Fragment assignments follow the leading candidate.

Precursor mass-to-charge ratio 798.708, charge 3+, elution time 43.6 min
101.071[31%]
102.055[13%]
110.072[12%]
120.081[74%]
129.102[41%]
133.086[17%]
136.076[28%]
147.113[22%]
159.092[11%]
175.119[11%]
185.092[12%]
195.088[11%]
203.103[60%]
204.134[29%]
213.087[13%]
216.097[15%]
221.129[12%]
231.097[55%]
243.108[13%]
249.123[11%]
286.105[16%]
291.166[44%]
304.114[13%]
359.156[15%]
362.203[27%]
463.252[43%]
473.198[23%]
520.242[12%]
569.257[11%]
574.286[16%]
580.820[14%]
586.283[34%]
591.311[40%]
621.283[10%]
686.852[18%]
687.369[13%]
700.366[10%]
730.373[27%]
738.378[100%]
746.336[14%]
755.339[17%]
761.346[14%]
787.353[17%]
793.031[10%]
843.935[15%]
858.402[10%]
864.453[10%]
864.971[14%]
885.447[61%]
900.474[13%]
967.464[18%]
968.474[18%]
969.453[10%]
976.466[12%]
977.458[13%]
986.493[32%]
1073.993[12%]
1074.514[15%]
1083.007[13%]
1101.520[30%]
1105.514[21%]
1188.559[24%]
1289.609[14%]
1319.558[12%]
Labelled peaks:
ion	m/z
y1 +K	147.113
y2 +G	204.134
y3 +S	291.166
y4 +A	362.203
y5 +T	463.252
y6 +Q	591.311
y7 +F	738.378
y8 +F	885.447
y9 +T	986.493
y10 +D	1101.520
y11 +S	1188.559
y12 +T	1289.609
b2 +TE	231.097
b3 +Q	359.156
b4 +N	473.198
b5 +I	586.283
b8 +KDF	976.466
b9 +E	1105.514
b13(2+)	755.339
y1-18	129.102
y6-17	574.286
y9-18	968.474
y19-17(2+)	1073.993
b2-18	213.087
b5-17	569.257
b13-18(2+)	746.336
a2	203.103
prec-17(3+)	793.031
int ASG	216.097
int TF-28	221.129
int QN	243.108
int TF	249.123
int TSD-18	286.105
int TSD	304.114
int KDFE	520.242
Q immonium	101.071
E immonium	102.055
F immonium	120.081
Leading candidate: TEQNIKDFETSDTFFQTASGK - 99%
PTMs: none
Calculated monoisotopic mass: 2393.1023 Da
Protein match: Breast cancer type 2 susceptibility protein (BRCA2, P51587)

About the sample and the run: Taxon: Homo sapiens. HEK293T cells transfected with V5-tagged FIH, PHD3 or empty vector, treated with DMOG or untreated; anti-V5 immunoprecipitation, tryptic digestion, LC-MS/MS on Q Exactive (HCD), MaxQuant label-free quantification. The sample: strain: HEK293T; medium: DMEM with 10% fetal calf serum and 2 mM glutamine; method: Q Exactive, HCD, label-free. Peptides were produced with trypsin as the protease. The fragments were produced by HCD.